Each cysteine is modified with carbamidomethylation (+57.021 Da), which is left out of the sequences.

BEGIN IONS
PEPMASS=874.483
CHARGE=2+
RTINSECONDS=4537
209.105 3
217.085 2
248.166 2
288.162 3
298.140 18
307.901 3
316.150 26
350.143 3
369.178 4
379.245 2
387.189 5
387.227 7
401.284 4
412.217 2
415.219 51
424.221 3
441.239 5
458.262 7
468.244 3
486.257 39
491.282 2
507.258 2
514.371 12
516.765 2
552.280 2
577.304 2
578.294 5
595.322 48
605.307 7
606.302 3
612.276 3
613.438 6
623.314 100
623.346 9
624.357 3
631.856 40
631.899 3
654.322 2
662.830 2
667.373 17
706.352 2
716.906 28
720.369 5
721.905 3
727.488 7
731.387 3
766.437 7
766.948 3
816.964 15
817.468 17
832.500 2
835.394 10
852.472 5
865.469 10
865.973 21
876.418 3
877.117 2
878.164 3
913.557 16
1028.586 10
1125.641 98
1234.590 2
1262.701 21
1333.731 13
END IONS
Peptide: DTVVAHPDWNVILLR
Match probability: 0.99
Lower-ranked matches: none found
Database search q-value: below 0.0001 | Residues the ladder does not order: L13-R15
Assigned peaks: 401.284 is y3+ +LLR, 514.371 is y4+ +I, 613.438 is y5+ +V, 727.488 is y6+ +N, 913.557 is y7+ +W, 1028.586 is y8+ +D, 1125.641 is y9+ +P, 1262.701 is y10+ +H, 631.856 is y10++, 1333.731 is y11+ +A, 667.373 is y11++, 716.906 is y12++ +V, 766.437 is y13++ +V, 816.964 is y14++ +T, 217.085 is b2+ +DT, 316.150 is b3+ +V, 415.219 is b4+ +V, 486.257 is b5+ +A, 623.314 is b6+ +H, 720.369 is b7+ +P, 835.394 is b8+ +D, 1234.590 is b11+ +WNV, 623.346 is y10-NH3++, 298.140 is b3-H2O+, 468.244 is b5-H2O+, 605.307 is b6-H2O+, 387.227 is a4+, 458.262 is a5+, 595.322 is a6+, 865.469 is precursor-H2O++, 865.973 is precursor-NH3++, 209.105 is AH internal, 350.143 is HPD internal, 612.276 is PDWNV internal, 817.468 is y14++ iso1

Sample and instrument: Organism: Adineta vaga. Experimental condition: material: whole animal soluble protein extract. Proteins were subjected to digestion with trypsin. The mass spectrometer used for acquisition was timsTOF Pro.